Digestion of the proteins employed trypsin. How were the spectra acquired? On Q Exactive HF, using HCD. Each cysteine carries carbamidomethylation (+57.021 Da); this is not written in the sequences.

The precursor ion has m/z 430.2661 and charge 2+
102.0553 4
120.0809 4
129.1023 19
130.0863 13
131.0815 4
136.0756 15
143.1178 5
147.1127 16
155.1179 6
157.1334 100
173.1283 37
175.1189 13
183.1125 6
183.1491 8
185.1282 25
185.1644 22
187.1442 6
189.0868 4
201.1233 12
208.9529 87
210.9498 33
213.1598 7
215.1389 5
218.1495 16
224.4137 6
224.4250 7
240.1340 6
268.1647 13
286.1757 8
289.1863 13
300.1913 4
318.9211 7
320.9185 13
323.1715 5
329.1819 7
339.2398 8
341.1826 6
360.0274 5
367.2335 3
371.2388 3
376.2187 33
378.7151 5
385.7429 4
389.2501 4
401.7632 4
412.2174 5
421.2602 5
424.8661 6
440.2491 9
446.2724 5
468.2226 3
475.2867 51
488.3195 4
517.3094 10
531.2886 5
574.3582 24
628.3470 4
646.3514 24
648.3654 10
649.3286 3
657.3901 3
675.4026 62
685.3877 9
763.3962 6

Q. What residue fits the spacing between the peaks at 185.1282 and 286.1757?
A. Peak-to-peak difference 101.0475; matches threonine (T), residue mass 101.0477.

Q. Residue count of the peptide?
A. 9 residues in total.

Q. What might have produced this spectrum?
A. ALTVVSAAK
Certainty: very strong

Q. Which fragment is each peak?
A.
129.1023  y1-H2O+
130.0863  y1-NH3+
147.1127  y1+
157.1334  a2+
185.1282  b2+
187.1442  internal LT-CO
201.1233  y2-NH3+
215.1389  internal LT
218.1495  y2+
268.1647  b3-H2O+
286.1757  b3+
289.1863  y3+
300.1913  internal TVV
329.1819  internal VSAA
367.2335  b4-H2O+
376.2187  y4+
385.7429  y8-H2O++
421.2602  precursor-H2O++
475.2867  y5+
574.3582  y6+
657.3901  y7-H2O+
675.4026  y7+

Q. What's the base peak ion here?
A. The peak at m/z 157.1334 belongs to a2+, i.e. the first 2 residues (AL), charge 1+, minus CO.

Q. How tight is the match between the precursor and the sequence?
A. Expected m/z 430.2660; deviation +0.2 ppm.